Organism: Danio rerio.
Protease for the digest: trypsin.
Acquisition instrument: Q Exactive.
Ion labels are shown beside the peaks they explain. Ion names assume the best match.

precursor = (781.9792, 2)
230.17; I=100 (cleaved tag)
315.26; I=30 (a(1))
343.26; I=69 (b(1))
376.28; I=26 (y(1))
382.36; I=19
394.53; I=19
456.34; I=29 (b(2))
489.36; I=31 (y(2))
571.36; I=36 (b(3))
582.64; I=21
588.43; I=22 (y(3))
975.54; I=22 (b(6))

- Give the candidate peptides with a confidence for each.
  (+229.16)-IIDEQFVLK(+229.16) [confident, 99%]

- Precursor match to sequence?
  Theoretical m/z 781.9815; mass error -3.0 ppm.

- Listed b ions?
  b1, b2, b3 and b6.